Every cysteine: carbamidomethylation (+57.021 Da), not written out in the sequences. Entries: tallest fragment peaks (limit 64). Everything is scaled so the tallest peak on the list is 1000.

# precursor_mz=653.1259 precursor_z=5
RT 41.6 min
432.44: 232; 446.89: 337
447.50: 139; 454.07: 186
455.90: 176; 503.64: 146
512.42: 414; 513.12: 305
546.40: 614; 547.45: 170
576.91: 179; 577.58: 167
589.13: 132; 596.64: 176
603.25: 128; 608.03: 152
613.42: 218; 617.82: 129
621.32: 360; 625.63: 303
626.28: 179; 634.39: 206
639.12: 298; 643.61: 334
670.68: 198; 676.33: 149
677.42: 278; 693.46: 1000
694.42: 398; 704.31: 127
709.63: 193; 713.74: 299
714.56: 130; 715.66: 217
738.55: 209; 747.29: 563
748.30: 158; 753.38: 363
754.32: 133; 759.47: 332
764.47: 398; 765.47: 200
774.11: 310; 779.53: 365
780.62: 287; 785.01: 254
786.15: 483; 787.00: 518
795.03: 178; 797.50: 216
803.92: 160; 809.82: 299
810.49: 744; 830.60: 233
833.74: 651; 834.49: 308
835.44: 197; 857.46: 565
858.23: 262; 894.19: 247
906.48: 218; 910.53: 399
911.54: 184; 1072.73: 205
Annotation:
ion	m/z
y4+	432.44
y5+	546.40
y6+	693.46
y7+	764.47
y9+	906.48
y14++	738.55
b5+	613.42
b7+	797.50
b8+	910.53
b8++	455.90
b9++	512.42
b10++	576.91
b15++	894.19
b18++	1072.73
b19+++	753.38
b22+++	833.74
b23+++	857.46
b11++ or b16+++	634.39
y5+ isotope	547.45
y6+ isotope	694.42
y7+ isotope	765.47
b8+ isotope	911.54
Leading candidate: RVEIDPSLLEDDKEM[+15.9949]LEDLVAAAFNDAAR
Match confidence: secure
Modified residues: oxidation on M15
Calculated mass: 3260.5871 Da
Matched intensity: 41%
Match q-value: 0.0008
Observed mass: 3260.593 Da
Order taken from the database: R1-D5, P6-S7, D11-M15, L16-D18, D26-R29

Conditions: The study makes linker histone H1.2 carrying ubiquitin at defined lysines (K17, K64, K206) by click chemistry. It maps the ubiquitin-dependent interactome in HEK 293T lysate by affinity purification-MS and checks the products by intact-mass and peptide MS. The one deposited run is an intact-mass measurement on a micrOTOF II. Sample conditions: method: intact protein mass, micrOTOF II ESI-TOF. enzyme=trypsin. MS/MS fragmentation: CID. Fragment m/z values are accurate only to about 0.5.